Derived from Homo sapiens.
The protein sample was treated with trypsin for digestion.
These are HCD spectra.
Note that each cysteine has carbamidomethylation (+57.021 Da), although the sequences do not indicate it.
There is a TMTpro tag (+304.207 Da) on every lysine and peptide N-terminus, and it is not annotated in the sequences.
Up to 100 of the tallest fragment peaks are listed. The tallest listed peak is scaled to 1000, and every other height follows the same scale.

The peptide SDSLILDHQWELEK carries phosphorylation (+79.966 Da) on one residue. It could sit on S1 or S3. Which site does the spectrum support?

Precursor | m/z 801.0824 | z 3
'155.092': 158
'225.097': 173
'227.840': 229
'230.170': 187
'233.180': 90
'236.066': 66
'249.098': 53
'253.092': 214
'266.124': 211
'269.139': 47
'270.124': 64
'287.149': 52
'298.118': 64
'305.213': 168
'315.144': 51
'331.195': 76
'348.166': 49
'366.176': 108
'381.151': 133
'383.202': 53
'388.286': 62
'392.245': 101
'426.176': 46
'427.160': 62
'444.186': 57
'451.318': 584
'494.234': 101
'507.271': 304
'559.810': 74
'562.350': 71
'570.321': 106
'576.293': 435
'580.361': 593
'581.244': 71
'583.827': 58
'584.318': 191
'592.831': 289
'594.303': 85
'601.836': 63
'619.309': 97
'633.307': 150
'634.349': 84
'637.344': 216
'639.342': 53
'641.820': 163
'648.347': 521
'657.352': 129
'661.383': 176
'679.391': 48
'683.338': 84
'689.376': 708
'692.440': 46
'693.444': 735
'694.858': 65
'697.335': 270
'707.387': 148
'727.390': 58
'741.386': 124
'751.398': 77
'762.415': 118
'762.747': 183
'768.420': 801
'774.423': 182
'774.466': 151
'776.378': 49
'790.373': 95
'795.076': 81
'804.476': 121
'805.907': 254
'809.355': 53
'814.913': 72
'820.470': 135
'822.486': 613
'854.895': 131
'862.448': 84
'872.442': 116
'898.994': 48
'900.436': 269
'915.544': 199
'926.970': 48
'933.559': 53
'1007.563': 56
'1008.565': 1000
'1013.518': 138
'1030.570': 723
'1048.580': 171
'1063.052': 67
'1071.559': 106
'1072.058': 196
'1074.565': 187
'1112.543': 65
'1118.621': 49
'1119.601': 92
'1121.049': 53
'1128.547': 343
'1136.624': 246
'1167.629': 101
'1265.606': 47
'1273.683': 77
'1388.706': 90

Checked against b1 at 392.245 and b2 at 507.271: S3 fits, no fit for S1. Position of the modification: S3. Written out: SDS(ph)LILDHQWELEK.

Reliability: 99%
Annotated peaks:
1008.565  y5
768.420  p-H3PO4+++
693.444  y3
1030.570  b7-H3PO4
689.376  b4-H3PO4
822.486  y4
580.361  y2
451.318  y1
648.347  b9-H3PO4++
576.293  b3-H3PO4
1128.547  b7
507.271  b2
697.335  b9++
900.436  b5
805.907  b11-H3PO4++
1136.624  y6
637.344  y7++
253.092  int. DH
266.124  int. HQ
915.544  b6-H3PO4
584.318  b8-H3PO4++
225.097  int. DH-CO
305.213  intact tag
633.307  b8++
1013.518  b6
381.151  int. DHQ
854.895  b11++
741.386  b10-H3PO4++
804.476  y4-H2O
872.442  a5
366.176  int. LDH
494.234  int. LDHQ
1167.629  b8-H3PO4
392.245  b1
790.373  b10++
1119.601  y6-NH3
1388.706  y8
862.448  b12-H3PO4++
795.076  p-H2O+++
751.398  y9++
1273.683  y7
559.810  y6-H2O++
562.350  y2-H2O
581.244  int. HQWE
694.858  y8++
444.186  int. QWE
287.149  int. QW-CO
315.144  int. QW
1118.621  y6-H2O
898.994  y12-H3PO4++
926.970  b13-H3PO4++
1265.606  b8
426.176  int. QWE-H2O